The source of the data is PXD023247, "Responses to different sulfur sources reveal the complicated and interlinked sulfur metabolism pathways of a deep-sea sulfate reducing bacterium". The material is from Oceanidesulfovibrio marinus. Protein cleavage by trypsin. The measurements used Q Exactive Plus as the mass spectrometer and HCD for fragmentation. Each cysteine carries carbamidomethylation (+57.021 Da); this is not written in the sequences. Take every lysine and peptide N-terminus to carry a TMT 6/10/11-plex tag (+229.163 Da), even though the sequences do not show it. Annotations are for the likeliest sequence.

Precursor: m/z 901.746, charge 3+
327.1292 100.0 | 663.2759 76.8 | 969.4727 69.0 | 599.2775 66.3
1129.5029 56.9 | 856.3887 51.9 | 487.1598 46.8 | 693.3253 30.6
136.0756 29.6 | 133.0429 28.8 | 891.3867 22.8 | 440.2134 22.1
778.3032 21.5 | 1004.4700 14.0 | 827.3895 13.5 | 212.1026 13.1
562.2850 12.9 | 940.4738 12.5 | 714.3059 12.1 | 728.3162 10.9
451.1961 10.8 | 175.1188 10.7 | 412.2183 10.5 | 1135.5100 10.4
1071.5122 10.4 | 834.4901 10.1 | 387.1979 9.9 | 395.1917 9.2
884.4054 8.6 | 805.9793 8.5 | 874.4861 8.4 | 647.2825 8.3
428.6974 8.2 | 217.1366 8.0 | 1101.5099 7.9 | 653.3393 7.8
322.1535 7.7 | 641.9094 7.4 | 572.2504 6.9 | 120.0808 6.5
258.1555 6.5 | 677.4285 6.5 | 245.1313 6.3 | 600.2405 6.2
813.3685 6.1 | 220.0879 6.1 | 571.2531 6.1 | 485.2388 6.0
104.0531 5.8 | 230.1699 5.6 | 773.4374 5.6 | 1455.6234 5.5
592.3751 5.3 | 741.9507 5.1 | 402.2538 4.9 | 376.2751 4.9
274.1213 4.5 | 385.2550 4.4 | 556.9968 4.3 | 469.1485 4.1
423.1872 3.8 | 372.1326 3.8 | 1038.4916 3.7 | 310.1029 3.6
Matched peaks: 104.0531 is M immonium, 133.0429 is C(cam) immonium, 136.0756 is Y immonium, 175.1188 is y1, 212.1026 is int PN, 217.1366 is int LM-CO, 230.1699 is tag ion, 245.1313 is int LM, 258.1555 is y2-CH4SO, 274.1213 is int IC, 322.1535 is y2, 327.1292 is int PND, 372.1326 is int CPN, 387.1979 is y3-CH4SO, 402.2538 is b2, 440.2134 is int PNDL, 451.1961 is y3, 487.1598 is int CPND, 562.2850 is b3, 571.2531 is int PNDLM, 599.2775 is y5-CH4SO, 663.2759 is y5, 693.3253 is b4, 714.3059 is y6-CH4SO, 778.3032 is y6, 827.3895 is y7-CH4SO, 856.3887 is b5, 891.3867 is y7, 940.4738 is y8-CH4SO, 969.4727 is b6, 1004.4700 is y8, 1071.5122 is y9-CH4SO, 1101.5099 is a7, 1129.5029 is b7, 1135.5100 is y9, 1455.6234 is b10
Best hit: TACMYICPNDLMILDPDEM[Oxidation]R 99%
Formula: C110[13C]4H184N27[15N]O37S5
Theoretical neutral mass: 2702.2085 Da
Share of listed intensity explained: 82%
From protein: Adenylyl-sulfate reductase subunit beta (aprB, A0A6P1ZM66)
Species: Oceanidesulfovibrio marinus
Neutral mass: 2702.216 Da